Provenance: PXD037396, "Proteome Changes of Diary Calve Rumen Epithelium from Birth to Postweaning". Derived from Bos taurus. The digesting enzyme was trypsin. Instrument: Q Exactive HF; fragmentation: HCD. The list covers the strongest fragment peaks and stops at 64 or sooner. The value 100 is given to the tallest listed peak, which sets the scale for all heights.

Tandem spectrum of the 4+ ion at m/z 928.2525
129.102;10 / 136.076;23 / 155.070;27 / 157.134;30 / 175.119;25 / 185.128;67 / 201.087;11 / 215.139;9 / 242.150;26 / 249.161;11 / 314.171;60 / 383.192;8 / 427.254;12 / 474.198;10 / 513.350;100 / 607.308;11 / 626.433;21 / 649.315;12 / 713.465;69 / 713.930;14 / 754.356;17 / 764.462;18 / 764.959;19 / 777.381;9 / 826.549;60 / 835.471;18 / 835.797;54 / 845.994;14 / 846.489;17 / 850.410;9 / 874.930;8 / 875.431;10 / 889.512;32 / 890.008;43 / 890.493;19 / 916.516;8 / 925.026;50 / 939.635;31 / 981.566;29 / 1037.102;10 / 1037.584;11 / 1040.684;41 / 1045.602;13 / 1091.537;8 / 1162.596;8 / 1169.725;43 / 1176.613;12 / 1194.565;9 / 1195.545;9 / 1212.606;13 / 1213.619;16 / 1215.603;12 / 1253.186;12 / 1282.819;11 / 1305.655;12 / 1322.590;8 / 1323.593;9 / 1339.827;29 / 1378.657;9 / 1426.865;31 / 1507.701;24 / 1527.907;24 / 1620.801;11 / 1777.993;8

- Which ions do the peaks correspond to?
  175.119 (y1); 513.350 (y4); 626.433 (y5); 713.465 (y6); 826.549 (y7); 939.635 (y8); 1040.684 (y9); 1169.725 (y10); 1282.819 (y11); 1339.827 (y12); 1426.865 (y13); 713.930 (y13^2+); 1527.907 (y14); 764.462 (y14^2+); 845.994 (y15^2+); 1777.993 (y16); 889.512 (y16^2+); 925.026 (y17^2+); 981.566 (y18^2+); 1045.602 (y19^2+); 185.128 (b2); 314.171 (b3); 427.254 (b4); 1215.603 (b11); 1378.657 (b12); 1507.701 (b13); 754.356 (b13^2+); 1620.801 (b14); 874.930 (b15^2+); 916.516 (y17-NH3^2+); 157.134 (a2); 201.087 (internal AE); 215.139 (internal TL); 242.150 (internal LQ); 474.198 (internal AELC(cam)); 136.076 (imm. Y); 764.959 (y14^2+ 13C); 846.489 (y15^2+ 13C); 875.431 (b15^2+ 13C); 890.008 (y16^2+ 13C)

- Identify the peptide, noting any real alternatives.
  IAELC(cam)ANSIKDYELQLASYTSGLETLLSIPIKR
Match confidence: very strong
Lower-ranked matches: none